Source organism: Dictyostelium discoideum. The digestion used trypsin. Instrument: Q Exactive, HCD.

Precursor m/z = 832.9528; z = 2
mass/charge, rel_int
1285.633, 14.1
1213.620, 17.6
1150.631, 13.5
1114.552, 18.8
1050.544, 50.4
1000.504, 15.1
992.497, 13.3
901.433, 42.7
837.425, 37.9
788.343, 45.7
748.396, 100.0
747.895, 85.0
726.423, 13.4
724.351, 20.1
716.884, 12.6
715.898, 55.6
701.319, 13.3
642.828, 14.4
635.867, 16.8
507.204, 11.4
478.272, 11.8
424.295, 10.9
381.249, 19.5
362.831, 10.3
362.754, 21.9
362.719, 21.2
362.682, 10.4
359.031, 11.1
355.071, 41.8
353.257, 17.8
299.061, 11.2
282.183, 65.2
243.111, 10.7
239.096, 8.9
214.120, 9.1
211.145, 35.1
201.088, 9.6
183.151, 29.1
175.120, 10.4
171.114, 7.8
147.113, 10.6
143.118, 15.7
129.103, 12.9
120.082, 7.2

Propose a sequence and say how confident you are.
1. AVPLAVNVISHNM(ox)QR (0.99)

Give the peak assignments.
mz,ion
143.118,a2
171.114,b2
175.120,y1
282.183,PLA internal
353.257,a4
381.249,b4
642.828,y11^2
701.319,y5
715.898,y13-CH4SO^2
724.351,y6-CH4SO
747.895,y13^2
748.396,y13^2+i
788.343,y6
901.433,y7
1000.504,y8
1050.544,y9-CH4SO
1114.552,y9
1213.620,y10

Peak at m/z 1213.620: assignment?
Ion y10 is the peak at m/z 1213.620: the last 10 residues (VNVISHNMQR), charge 1+.

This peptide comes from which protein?
Actin-related protein 3 (arpC, P42528), residues 360 to 374.